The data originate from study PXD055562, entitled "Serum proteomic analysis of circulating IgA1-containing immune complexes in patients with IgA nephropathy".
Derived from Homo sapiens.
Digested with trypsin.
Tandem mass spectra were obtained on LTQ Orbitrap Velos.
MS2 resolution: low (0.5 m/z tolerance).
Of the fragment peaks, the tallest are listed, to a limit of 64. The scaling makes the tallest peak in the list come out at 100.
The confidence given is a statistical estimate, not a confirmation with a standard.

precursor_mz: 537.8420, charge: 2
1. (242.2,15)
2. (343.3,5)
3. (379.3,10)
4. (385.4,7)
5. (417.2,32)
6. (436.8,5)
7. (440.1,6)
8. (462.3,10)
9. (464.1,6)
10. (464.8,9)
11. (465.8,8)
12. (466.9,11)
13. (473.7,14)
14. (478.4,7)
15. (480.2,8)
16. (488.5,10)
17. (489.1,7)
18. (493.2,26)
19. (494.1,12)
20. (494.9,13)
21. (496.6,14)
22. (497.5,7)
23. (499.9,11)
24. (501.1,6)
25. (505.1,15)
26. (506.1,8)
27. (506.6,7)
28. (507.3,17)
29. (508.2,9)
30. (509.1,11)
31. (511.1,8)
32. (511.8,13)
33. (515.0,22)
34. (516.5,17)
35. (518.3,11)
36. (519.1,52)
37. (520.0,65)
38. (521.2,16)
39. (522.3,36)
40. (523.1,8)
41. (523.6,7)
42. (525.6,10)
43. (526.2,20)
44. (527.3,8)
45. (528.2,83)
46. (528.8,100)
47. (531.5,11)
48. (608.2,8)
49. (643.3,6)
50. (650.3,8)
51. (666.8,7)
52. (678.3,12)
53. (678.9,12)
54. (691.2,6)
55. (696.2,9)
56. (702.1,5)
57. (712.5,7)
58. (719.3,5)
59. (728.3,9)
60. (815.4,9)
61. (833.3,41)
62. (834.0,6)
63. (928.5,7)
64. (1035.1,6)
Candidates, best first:
1) LKHSLVLHK: highly likely
Modifications: none
Monoisotopic mass: 1073.6709 Da
Error: -1.4 ppm
Explained intensity: 23%
Protein: Coagulation factor V (F5, P12259)
Organism: Homo sapiens
Residues the ladder does not order: L1-K2, S4-H8
Marked peaks:
  242.2 b2+
  379.3 b3+
  417.2 y7++
  478.4 y4-H2O+
  528.8 precursor-H2O++
  696.2 y6+
  815.4 y7-H2O+
  833.3 y7+
  928.5 b8+